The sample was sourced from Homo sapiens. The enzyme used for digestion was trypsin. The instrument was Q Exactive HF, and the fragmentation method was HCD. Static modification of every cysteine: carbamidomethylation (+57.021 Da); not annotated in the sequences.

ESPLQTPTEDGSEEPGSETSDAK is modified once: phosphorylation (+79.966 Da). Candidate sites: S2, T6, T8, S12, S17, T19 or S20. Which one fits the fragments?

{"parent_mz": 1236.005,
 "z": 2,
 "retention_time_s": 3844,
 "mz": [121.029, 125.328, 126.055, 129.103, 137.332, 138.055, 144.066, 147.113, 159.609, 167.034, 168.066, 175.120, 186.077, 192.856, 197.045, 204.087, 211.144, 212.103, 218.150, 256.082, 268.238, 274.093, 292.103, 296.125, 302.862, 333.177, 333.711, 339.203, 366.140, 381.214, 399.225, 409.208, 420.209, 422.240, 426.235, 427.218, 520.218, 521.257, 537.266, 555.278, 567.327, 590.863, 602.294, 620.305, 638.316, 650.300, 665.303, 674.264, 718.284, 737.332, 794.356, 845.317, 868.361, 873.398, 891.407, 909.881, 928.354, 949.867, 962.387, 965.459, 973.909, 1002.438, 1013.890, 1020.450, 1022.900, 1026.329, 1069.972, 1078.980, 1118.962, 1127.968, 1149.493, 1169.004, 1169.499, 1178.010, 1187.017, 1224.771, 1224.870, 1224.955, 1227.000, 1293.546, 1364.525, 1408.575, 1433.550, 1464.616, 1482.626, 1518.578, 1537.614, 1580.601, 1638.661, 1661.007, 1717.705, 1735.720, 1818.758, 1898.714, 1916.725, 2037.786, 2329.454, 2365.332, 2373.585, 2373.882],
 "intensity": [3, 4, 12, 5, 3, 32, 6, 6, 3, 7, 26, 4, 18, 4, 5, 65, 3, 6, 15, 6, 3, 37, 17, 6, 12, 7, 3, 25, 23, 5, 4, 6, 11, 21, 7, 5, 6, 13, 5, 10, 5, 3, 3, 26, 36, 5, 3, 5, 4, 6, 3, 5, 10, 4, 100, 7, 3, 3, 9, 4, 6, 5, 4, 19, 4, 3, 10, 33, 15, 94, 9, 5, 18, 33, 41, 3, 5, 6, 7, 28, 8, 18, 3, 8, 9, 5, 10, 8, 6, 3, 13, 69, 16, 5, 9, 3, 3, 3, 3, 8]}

Putting the modification on T6 matches y17^2 at 868.361, y16 at 1638.661 and y17 at 1735.720; putting it on T8 does not. For b5 at 555.278, y21^2 at 1127.968 and y18 at 1916.725, T6 gives a match and placement on S2 gives none. There is a fit between y13 at 1293.546, y14 at 1408.575 and y17 at 1735.720 and T6, and none between y13 at 1293.546, y14 at 1408.575 and y17 at 1735.720 and S12. ESPLQT[+79.9663]PTEDGSEEPGSETSDAK, modified at T6.

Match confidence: 99%
Fragment ions: 129.103 y1-H2O, 147.113 y1, 211.144 internal-PL, 218.150 y2, 296.125 b3-H2O, 333.177 y3, 339.203 internal-PLQ, 399.225 a4, 409.208 b4-H2O, 420.209 y4, 426.235 internal-SPLQ, 427.218 b4, 520.218 internal-PLQT[+79.9663], 521.257 y5, 537.266 b5-H2O, 555.278 b5, 638.316 b6-H3PO4, 650.300 y6, 718.284 b6-H2O, 737.332 y7, 794.356 y8, 868.361 y17^2, 873.398 y9-H2O, 891.407 y9, 909.881 y18-H3PO4^2, 949.867 y18-H2O^2, 965.459 b9-H3PO4, 973.909 y19-H3PO4^2, 1002.438 y10-H2O, 1013.890 y19-H2O^2, 1020.450 y10, 1022.900 y19^2, 1078.980 y21-H3PO4^2, 1118.962 y21-H2O^2, 1127.968 y21^2, 1149.493 y11, 1187.017 parent-H3PO4^2, 1227.000 parent-H2O^2, 1293.546 y13, 1408.575 y14, 1433.550 b13-H2O, 1482.626 b14-H3PO4, 1537.614 y15, 1580.601 b14, 1638.661 y16, 1717.705 y17-H2O, 1735.720 y17, 1818.758 y18-H3PO4, 1898.714 y18-H2O, 1916.725 y18